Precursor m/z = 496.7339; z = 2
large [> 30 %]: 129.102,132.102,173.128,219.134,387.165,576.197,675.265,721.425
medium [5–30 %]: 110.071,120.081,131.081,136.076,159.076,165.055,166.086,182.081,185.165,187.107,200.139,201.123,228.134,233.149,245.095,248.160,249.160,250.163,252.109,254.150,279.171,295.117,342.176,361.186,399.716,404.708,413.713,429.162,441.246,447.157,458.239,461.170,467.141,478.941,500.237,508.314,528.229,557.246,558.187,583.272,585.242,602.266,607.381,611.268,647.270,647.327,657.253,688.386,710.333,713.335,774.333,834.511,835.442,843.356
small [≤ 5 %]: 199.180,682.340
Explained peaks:
132.102	y(1)
219.134	y(2)
245.095	b(2)
461.170	b(4)
576.197	b(5)
675.265	b(6)
774.333	b(7)
201.123	y(2)-H2O
558.187	b(5)-H2O
611.268	b(6)-CH4SO
657.253	b(6)-H2O
710.333	b(7)-CH4SO
843.356	b(8)-H2O
647.270	a(6)
429.162	internal-PSED
528.229	internal-PSEDV
Peptide matches:
- M[Oxidation]PSEDVVSL | 0.99
Calculated monoisotopic mass: 991.4532 Da | Precursor mass error: +0.0 ppm | Cleavages seen: 6 of 8 | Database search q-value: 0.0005 | From protein: Vacuolar protein sorting-associated protein 35 (VPS35, Q96QK1) | Position in protein: 342-350

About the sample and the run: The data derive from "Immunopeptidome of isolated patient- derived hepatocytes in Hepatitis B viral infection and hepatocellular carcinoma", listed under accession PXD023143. Species: Homo sapiens. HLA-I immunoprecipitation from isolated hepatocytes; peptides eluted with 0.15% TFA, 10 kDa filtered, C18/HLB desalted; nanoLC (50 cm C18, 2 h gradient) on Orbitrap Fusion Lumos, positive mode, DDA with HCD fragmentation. Measurement was carried out with no protease digestion. The spectra come from Orbitrap Fusion Lumos, and fragmentation was by HCD.